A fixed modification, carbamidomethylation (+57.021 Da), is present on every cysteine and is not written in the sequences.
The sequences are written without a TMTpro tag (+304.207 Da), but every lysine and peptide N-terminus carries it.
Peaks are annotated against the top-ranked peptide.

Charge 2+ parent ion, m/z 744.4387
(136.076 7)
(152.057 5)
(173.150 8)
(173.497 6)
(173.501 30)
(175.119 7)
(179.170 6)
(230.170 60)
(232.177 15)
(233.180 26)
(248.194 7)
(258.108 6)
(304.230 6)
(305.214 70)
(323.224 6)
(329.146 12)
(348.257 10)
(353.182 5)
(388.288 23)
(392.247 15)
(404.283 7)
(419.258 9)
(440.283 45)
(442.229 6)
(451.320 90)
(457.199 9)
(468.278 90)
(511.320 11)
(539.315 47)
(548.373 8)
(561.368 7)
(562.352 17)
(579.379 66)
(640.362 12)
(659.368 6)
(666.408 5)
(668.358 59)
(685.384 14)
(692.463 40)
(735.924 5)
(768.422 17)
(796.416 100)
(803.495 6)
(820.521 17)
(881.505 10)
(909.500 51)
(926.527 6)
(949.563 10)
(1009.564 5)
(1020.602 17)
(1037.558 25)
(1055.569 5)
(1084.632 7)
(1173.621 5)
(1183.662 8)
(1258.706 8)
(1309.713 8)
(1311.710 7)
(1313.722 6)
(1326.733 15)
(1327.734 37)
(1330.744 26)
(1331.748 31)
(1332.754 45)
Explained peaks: {"y_1": 451.32, "y_2": 579.38, "y_3": 692.46, "y_4": 820.52, "y_5": 949.56, "y_6": 1020.60, "b_1": 468.28, "b_2": 539.32, "b_3": 668.36, "b_4": 796.42, "b_5": 909.50, "b_6": 1037.56, "y_2-18": 561.37, "y_2-17": 562.35, "y_4-17": 803.50, "a_1": 440.28, "a_2": 511.32, "a_3": 640.36, "a_4": 768.42, "a_5": 881.51, "a_6": 1009.56, "prec-17^2+": 735.92, "int(EQ)": 258.11, "int(AEQ)": 329.15, "int(AEQI)": 442.23, "Imm-Y": 136.08, "cleaved tag": 305.21}
Call: YAEQIQK
Confidence: 99%
Molecular formula: C55[13C]14H112N12[15N]4O19; Theoretical neutral mass: 1486.8641 Da; Error: -0.8 ppm; Share of listed intensity explained: 63%; Backbone bonds with an ion: 6 of 6; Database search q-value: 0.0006

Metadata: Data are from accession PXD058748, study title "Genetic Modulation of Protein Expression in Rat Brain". The biological material was derived from Rattus norvegicus. Sample details: material: whole brain. The proteins underwent trypsin digestion. Acquisition details: instrument Orbitrap Fusion, fragmentation HCD.